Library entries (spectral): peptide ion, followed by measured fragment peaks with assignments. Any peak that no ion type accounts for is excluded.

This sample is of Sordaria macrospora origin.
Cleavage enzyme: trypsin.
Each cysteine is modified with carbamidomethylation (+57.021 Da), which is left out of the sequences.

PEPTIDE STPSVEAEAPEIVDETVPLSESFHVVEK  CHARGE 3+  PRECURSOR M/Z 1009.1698
mz[227.102] = 37 (int PE); mz[266.149] = 65 (int PSV-H2O); mz[268.130] = 11 (b(3)-H2O); mz[284.160] = 17 (int PSV); mz[340.187] = 34 (int PEI); mz[355.162] = 15 (b(4)-H2O); mz[375.221] = 27 (y(3)); mz[413.202] = 51 (int PSVE)
mz[427.180] = 21 (int EAPE); mz[439.256] = 30 (int PEIV); mz[454.227] = 28 (b(5)-H2O); mz[474.293] = 16 (y(4)); mz[484.237] = 21 (int PSVEA); mz[554.280] = 39 (int PEIVD); mz[611.354] = 33 (y(5)); mz[613.282] = 46 (int PSVEAE)
mz[683.319] = 26 (int PEIVDE); mz[758.412] = 11 (y(6)); mz[845.443] = 31 (y(7)); mz[872.398] = 12 (b(9)); mz[974.489] = 19 (y(8)); mz[1061.522] = 74 (y(9)); mz[1077.545] = 42 (y(19)++); mz[1113.071] = 20 (y(20)++)
mz[1174.600] = 26 (y(10)); mz[1253.632] = 30 (y(11)-H2O); mz[1271.661] = 999 (y(11)); mz[1370.718] = 75 (y(12)); mz[1471.771] = 55 (y(13)); mz[1715.853] = 92 (y(15)); mz[1814.939] = 38 (y(16))
Match probability: 99%